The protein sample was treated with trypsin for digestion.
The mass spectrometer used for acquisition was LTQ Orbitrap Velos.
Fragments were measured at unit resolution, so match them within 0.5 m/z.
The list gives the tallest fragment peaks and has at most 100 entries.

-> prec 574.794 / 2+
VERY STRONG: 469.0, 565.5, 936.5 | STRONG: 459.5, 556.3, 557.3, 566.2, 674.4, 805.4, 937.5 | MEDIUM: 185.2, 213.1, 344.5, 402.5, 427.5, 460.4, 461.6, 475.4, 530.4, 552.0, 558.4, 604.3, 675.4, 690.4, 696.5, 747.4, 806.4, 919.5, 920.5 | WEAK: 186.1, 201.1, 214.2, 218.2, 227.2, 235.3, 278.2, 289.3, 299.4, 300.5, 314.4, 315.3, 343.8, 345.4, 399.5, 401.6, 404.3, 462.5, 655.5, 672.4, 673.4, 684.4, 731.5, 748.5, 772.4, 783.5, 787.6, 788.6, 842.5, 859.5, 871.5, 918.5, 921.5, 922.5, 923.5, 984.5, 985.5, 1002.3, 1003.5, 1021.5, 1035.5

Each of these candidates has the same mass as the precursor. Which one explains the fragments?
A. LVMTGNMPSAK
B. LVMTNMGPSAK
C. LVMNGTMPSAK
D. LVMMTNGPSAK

The answer is D, LVMMTNGPSAK.

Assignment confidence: confident
Ion assignments: 218.2 -> y2, 402.5 -> y4, 459.5 -> y5, 674.4 -> y7, 805.4 -> y8, 936.5 -> y9, 469.0 -> y9 2+, 213.1 -> b2, 344.5 -> b3, 475.4 -> b4, 690.4 -> b6, 747.4 -> b7, 556.3 -> y6-NH3, 787.6 -> y8-H2O, 918.5 -> y9-H2O, 919.5 -> y9-NH3, 672.4 -> b6-H2O, 673.4 -> b6-NH3, 985.5 -> b10-NH3, 185.2 -> a2, 565.5 -> precursor-H2O 2+, 675.4 -> y7 13C, 748.5 -> b7 13C, 806.4 -> y8 13C, 937.5 -> y9 13C